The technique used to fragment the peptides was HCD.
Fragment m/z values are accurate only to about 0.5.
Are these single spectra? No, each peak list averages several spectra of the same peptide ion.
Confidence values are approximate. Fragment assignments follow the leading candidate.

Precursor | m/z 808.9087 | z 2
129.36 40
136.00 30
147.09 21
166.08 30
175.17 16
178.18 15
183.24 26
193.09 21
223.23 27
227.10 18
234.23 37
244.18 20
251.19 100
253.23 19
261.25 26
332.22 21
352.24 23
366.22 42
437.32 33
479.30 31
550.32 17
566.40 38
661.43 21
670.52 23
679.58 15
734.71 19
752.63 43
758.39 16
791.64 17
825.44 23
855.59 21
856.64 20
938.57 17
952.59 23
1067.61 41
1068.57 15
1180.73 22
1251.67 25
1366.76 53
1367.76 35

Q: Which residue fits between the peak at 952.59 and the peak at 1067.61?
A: A gap of 115.02 fits aspartate (D), residue mass 115.03.

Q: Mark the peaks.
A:
- y1 +K, 147.09
- y2 +N, 261.25
- y3 +A, 332.22
- y4 +F, 479.30
- y5 +S, 566.40
- y6 +L, 679.58
- y8 +C[Carbamidomethyl]L, 952.59
- y9 +D, 1067.61
- y10 +I, 1180.73
- y11 +A, 1251.67
- y12 +D, 1366.76
- y13²⁺ +H, 752.63
- b2 +LH, 251.19
- b3 +D, 366.22
- b4 +A, 437.32
- b5 +I, 550.32
- b7 +DC[Carbamidomethyl], 825.44
- b8 +L, 938.57
- y2-NH3, 244.18
- y6-H2O, 661.43
- a2, 223.23
- y9 isotope, 1068.57
- y12 isotope, 1367.76

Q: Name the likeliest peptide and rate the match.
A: LHDAIDC[Carbamidomethyl]LLSFANK
Confidence: 99%

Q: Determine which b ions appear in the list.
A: b2, b3, b4, b5, b7 and b8.

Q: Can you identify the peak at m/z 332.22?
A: The m/z 332.22 peak is y3, meaning the last 3 residues (ANK), charge 1+.

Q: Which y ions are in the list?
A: y1, y2, y3, y4, y5, y6, y8, y9, y10, y11, y12 and y13.